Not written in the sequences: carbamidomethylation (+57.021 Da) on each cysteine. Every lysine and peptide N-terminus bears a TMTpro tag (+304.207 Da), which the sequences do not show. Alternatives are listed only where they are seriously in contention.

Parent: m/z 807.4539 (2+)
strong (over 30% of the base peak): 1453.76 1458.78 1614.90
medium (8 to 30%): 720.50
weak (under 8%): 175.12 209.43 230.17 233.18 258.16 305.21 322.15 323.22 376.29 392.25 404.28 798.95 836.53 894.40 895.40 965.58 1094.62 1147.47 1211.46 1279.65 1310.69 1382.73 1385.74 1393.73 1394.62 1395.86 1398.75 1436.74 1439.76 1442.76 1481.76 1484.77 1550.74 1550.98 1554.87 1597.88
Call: SEEEDKLR
How sure: highly likely, 90%
Other contenders: none in contention
Chemical formula: C56[13C]14H118N14[15N]4O24
Theoretical neutral mass: 1612.8917 Da
Precursor mass error: +0.9 ppm
Matched intensity: 8%
Bond coverage: 3 of 7
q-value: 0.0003
Measured neutral mass: 1612.893 Da
Residues whose order the peaks leave open: E2-D5, K6-L7
Identified fragments: y3 (720.50), y1 (175.12), tag ion (305.21), parent-NH3++ (798.95), b5 (894.40), b1 (392.25)

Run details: Sample source (organism): Python bivittatus. Sample conditions: material: heart ventricle tissue; mixed: pooled feeding timepoints (TMT multiplex). Protein digestion was performed with trypsin. Acquisition was done on Q Exactive HF-X. Peaks come from MaxQuant's processed lists, in which most multiply charged fragments are given as 1+.